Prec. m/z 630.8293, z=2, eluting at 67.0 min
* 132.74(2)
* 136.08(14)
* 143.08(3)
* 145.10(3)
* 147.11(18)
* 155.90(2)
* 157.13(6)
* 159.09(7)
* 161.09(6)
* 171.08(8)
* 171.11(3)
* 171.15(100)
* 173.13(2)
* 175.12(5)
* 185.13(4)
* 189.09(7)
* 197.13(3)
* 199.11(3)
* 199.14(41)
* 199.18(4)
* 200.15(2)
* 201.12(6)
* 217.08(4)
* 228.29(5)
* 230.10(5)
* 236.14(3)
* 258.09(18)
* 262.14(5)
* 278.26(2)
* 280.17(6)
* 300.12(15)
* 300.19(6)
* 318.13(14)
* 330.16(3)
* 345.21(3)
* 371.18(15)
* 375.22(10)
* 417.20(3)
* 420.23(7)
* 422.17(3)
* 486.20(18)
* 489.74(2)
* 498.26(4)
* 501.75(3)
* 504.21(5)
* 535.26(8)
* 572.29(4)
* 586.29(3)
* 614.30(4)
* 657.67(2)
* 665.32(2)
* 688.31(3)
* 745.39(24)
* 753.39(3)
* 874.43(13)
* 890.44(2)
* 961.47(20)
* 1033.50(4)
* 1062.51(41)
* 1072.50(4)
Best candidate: VVTSEIPC(cam)IDK
Match probability: 99%
PTMs: carbamidomethylation on C8; Precursor error: +0.7 ppm; Intensity explained: 77%; Bond coverage: 8 of 10; Measured neutral mass: 1259.644 Da
Peak assignments: {"y1": 147.11, "TS-CO internal": 161.09, "TS-H2O internal": 171.08, "a2": 171.15, "VT-CO internal": 173.13, "TS internal": 189.09, "b2": 199.14, "VT internal": 201.12, "SE internal": 217.08, "PC(cam)-CO internal": 230.10, "PC(cam) internal": 258.09, "y2": 262.14, "TSE-H2O internal": 300.12, "b3": 300.19, "TSE internal": 318.13, "SEI internal": 330.16, "IPC(cam) internal": 371.18, "y3": 375.22, "PC(cam)ID internal": 486.20, "b5-H2O": 498.26, "y4": 535.26, "y10-H2O²⁺": 572.29, "y5-H2O": 614.30, "y6": 745.39, "y7": 874.43, "y8": 961.47, "y9": 1062.51}

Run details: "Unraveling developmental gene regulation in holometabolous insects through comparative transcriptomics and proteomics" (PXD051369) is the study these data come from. The material is from Bombyx mori. Experimental condition: material: whole animal; time: pupa, day 3 post-pupation; stage: pupa. Digestion of the proteins employed trypsin. Setup: Orbitrap Exploris 480, HCD.